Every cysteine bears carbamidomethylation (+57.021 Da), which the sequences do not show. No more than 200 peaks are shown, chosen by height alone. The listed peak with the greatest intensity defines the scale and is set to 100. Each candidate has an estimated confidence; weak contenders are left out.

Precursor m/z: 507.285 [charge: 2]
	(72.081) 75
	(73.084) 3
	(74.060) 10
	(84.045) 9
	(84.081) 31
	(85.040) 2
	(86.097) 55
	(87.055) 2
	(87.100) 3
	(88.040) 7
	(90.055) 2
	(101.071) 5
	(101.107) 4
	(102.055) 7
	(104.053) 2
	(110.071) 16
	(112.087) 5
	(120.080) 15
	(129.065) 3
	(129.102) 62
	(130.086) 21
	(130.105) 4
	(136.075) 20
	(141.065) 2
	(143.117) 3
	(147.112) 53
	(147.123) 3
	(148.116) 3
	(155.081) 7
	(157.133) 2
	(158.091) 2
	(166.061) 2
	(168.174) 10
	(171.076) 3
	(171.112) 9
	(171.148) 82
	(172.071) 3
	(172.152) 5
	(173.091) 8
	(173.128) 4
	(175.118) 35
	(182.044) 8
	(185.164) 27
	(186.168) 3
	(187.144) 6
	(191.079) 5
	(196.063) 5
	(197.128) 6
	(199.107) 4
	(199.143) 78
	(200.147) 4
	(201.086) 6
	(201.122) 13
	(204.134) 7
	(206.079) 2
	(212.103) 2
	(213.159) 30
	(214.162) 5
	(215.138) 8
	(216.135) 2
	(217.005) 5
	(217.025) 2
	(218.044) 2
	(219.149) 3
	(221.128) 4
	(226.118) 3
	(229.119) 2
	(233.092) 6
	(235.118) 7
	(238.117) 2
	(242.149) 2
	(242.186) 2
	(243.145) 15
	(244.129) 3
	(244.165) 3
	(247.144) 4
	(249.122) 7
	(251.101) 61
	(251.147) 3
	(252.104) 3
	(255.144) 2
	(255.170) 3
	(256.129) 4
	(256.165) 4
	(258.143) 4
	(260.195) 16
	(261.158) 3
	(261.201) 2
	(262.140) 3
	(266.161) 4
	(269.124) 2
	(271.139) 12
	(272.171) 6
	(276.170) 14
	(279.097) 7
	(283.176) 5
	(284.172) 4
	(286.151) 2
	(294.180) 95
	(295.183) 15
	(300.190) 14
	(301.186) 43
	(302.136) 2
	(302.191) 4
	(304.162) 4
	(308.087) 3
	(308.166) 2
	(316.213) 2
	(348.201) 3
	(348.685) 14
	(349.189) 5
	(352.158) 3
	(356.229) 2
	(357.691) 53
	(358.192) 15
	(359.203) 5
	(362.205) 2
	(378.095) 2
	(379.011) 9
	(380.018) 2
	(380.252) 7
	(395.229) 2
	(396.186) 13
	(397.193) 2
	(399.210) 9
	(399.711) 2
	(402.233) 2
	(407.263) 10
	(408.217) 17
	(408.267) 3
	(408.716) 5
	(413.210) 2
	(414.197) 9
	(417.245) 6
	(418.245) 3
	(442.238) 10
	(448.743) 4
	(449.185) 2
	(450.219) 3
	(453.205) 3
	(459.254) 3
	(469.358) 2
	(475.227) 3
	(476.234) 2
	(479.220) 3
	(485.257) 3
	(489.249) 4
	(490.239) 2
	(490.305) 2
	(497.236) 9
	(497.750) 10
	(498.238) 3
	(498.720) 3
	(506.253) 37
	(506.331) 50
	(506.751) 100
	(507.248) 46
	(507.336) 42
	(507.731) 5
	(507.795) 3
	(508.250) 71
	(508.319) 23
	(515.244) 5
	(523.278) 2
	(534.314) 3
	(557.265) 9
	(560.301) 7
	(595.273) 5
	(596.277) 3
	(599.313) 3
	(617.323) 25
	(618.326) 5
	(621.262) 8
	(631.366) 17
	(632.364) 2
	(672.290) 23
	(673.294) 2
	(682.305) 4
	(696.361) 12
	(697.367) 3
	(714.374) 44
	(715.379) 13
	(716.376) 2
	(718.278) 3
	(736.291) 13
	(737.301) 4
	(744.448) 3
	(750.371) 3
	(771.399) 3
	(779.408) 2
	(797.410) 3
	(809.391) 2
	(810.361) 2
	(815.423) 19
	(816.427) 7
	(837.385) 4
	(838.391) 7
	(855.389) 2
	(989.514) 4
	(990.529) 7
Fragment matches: 147.112 y1, 204.134 y2, 301.186 y3, 402.233 y4, 459.254 y5, 560.301 y6, 617.323 y7, 714.374 y8, 357.691 y8^2, 815.423 y9, 408.217 y9^2, 199.143 b2, 300.190 b3, 129.102 y1-18, 130.086 y1-17, 283.176 y3-18, 221.128 y5-18^2, 599.313 y7-18, 696.361 y8-18, 348.685 y8-18^2, 797.410 y9-18, 399.210 y9-18^2, 448.743 y10-18^2, 171.148 a2, 238.117 internal TPG-18, 256.129 internal TPG, 414.197 internal PGTGT, 72.081 imm V, 74.060 imm T, 84.081 imm K-17, 101.107 imm K, 73.084 imm V 13C, 130.105 y1-18 13C, 148.116 y1 13C, 172.152 a2 13C, 200.147 b2 13C, 302.191 y3 13C, 349.189 y8-18^2 13C, 358.192 y8^2 13C, 399.711 y9-18^2 13C, 408.716 y9^2 13C, 618.326 y7 13C, 697.367 y8-18 13C, 715.379 y8 13C, 816.427 y9 13C
Leading candidate: VVTPGTGTPGK
Conf.: 99%
Modifications: none | Elemental formula: C44H76N12O15 | Calculated monoisotopic mass: 1012.5553 Da | Intensity explained: 36% | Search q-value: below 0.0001 | Taxon: Danio rerio

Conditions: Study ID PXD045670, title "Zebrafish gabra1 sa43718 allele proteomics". The sample was sourced from Danio rerio. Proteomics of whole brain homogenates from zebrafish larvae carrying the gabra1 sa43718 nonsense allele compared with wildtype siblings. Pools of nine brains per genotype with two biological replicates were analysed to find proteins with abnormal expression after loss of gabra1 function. Recorded for this sample: material: whole brain homogenate. Enzymatic digestion was performed using trypsin. MS used: Q Exactive.